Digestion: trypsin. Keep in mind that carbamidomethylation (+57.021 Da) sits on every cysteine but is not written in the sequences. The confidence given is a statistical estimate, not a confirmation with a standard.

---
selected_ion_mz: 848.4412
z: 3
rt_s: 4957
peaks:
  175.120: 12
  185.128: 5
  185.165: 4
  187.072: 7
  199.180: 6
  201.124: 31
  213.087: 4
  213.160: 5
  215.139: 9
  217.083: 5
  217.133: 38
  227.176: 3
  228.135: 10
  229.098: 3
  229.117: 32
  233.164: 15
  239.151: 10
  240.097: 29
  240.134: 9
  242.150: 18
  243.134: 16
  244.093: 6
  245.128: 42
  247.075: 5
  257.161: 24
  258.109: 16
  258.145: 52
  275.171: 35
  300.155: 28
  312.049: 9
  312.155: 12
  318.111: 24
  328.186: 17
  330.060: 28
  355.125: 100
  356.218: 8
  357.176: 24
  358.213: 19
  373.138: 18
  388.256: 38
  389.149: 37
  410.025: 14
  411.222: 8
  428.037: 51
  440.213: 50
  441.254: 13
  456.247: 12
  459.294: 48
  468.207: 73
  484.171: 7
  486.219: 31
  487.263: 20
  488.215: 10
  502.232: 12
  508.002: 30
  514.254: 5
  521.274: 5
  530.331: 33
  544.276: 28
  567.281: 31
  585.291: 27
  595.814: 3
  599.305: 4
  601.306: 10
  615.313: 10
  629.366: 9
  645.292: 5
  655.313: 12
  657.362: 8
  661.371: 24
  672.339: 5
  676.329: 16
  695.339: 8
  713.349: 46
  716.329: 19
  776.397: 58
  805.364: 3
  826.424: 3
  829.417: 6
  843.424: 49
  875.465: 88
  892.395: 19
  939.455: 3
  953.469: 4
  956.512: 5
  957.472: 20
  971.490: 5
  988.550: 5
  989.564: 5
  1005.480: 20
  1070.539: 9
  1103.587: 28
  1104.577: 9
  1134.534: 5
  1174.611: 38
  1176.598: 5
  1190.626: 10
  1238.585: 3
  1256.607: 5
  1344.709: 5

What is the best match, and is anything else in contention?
{"EQDLVQPFIEGLADIVDMAAIQK": 0.99}

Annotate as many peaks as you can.
- 355.125: b3-H2O
- 875.465: y8
- 468.207: b4-H2O
- 776.397: y7
- 258.145: y2-NH3
- 459.294: y4
- 713.349: b6
- 245.128: int(PF)
- 217.133: int(PF-CO)
- 388.256: y3
- 1174.611: y11
- 389.149: int(DMAA)
- 275.171: y2
- 530.331: y5
- 229.117: int(DL)
- 567.281: b5-H2O
- 201.124: int(DL-CO)
- 486.219: b4
- 240.097: b2-H2O
- 544.276: int(PFIEG)
- 1103.587: y10
- 300.155: int(IEG)
- 585.291: b5
- 257.161: y2-H2O
- 357.176: int(QDL)
- 661.371: y6
- 318.111: int(DMA)
- 957.472: b8
- 358.213: int(PFI)
- 242.150: int(IQ)
- 373.138: b3
- 328.186: int(DLV)
- 258.109: b2
- 243.134: int(IE)
- 456.247: int(QDLV)
- 228.135: int(VQ)
- 215.139: int(IE-CO)
- 1070.539: b9
- 695.339: b6-H2O
- 657.362: int(PFIEGL)
- 187.072: int(EG)
- 244.093: int(QD)
- 971.490: y18-NH3++
- 1256.607: b11
- 1344.709: y13
- 213.160: int(LV)
- 247.075: int(DM)
- 988.550: y9
- 185.128: int(LA)
- 185.165: int(LV-CO)
- 939.455: b8-H2O

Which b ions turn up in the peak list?
b2, b3, b4, b5, b6, b8, b9 and b11.

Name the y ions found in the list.
y2, y3, y4, y5, y6, y7, y8, y9, y10, y11 and y13.